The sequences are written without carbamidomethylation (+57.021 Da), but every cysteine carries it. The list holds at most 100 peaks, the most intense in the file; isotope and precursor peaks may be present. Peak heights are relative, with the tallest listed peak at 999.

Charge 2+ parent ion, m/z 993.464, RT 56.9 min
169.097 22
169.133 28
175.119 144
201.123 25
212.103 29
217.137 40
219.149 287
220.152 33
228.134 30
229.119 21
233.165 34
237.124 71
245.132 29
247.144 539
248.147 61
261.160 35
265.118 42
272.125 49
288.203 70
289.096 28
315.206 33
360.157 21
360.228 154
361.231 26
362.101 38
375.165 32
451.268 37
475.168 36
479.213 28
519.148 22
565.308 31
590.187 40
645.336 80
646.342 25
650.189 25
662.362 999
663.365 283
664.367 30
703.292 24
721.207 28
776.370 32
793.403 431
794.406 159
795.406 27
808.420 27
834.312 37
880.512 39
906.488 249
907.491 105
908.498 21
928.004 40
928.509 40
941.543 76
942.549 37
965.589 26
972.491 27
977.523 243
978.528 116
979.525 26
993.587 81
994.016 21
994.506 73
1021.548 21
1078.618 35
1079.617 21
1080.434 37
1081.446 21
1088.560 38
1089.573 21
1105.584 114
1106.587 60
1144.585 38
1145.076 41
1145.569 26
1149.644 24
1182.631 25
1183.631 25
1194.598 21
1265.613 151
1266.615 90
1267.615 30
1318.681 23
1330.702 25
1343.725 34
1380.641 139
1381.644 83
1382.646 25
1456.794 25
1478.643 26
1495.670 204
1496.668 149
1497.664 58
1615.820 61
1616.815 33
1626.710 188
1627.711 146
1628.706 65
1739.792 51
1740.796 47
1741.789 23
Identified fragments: y1 +R 175.12 | y2 +L 288.20 | y3 +Y 451.27 | y4 +N 565.31 | y5 +P 662.36 | y6 +M 793.40 | y7 +L 906.49 | y8 +A 977.52 | y9 +Q 1105.58 | y10 +C 1265.61 | y11 +D 1380.64 | y12 +D 1495.67 | y13 +M 1626.71 | y14 +I 1739.79 | b2 +VF 247.14 | b3 +I 360.23 | y5-NH3 645.34 | y6-NH3 776.37 | y9-NH3 1088.56 | y12-NH3 1478.64 | a2 219.15 | internal-PN 212.10 | internal-IM-CO 217.14 | internal-FI-CO 233.17 | internal-IM 245.13 | internal-FI 261.16 | internal-CQ 289.10 | internal-IMD 360.16 | internal-MDD 362.10 | internal-PNY 375.17 | internal-DDCQ 519.15 | a2 13C 220.15 | b2 13C 248.15 | b3 13C 361.23 | y5-NH3 13C 646.34 | y5 13C 663.37 | y5 13C2 664.37 | y6 13C 794.41 | y6 13C2 795.41 | y7 13C 907.49 | y7 13C2 908.50 | y8 13C 978.53 | y8 13C2 979.53 | y9-NH3 13C 1089.57 | y9 13C 1106.59 | y10 13C 1266.62 | y10 13C2 1267.62 | y11 13C 1381.64 | y11 13C2 1382.65 | y12 13C 1496.67 | y12 13C2 1497.66 | y13 13C 1627.71 | y13 13C2 1628.71 | y14 13C 1740.80 | y14 13C2 1741.79
Candidate: VFIMDDCQALMPNYLR
Estimated confidence: almost certain, 99%
Other candidates: none
Mods: only the fixed ones | Formula: C87H136N22O25S3 | Calculated mass: 1984.9209 Da | Explained intensity: 80% | Bonds covered: 14 of 15 | Protein match: Chaperone protein HtpG (htpG, Q0RIP0) | Species: Frankia alni | Residues whose order the peaks leave open: V1-F2

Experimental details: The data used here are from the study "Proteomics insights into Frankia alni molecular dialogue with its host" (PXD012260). The material is from Frankia alni ACN14a. Recorded for this sample: strain: ACN14a. The sample was digested using trypsin. The mass spectrometer was Q Exactive.